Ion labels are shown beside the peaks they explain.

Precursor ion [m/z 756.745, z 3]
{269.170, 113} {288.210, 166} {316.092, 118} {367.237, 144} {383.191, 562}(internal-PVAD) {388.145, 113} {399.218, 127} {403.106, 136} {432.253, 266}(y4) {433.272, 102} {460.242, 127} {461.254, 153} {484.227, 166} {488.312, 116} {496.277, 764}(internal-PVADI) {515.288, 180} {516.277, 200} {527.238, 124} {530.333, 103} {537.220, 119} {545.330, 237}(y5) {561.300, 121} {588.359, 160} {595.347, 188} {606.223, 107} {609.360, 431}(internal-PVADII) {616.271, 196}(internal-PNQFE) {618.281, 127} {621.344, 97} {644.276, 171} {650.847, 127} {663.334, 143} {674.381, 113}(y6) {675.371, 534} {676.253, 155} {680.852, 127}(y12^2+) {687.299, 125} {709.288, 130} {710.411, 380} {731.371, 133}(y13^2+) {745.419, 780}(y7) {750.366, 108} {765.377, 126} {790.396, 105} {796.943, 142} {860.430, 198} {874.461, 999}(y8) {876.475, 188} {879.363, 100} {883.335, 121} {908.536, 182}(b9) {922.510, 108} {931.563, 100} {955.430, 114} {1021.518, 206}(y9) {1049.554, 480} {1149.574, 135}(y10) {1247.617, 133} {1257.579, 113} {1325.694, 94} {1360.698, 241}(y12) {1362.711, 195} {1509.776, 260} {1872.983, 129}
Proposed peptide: VVPVADIITPNQFEAELLSGR
Chance of being right: 0.90
Modified residues: none
Formula: C102H166N26O32
Theoretical neutral mass: 2267.2161 Da
Intensity explained: 41%
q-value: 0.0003
Source protein: Pyridoxal kinase (Pdxk, Q8K183)
Protein's organism: Mus musculus
Order taken from the database: V1-I8, P10-N11, L18-R21

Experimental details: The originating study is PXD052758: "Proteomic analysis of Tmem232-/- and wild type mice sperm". The sample analysed here came from Mus musculus. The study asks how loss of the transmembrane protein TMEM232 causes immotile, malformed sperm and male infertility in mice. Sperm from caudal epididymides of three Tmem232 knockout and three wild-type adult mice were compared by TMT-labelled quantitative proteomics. Protease for the digest: trypsin. Analysis was carried out on timsTOF Pro. Processing: isotope clusters collapsed and converted to charge 1; other peaks left as measured.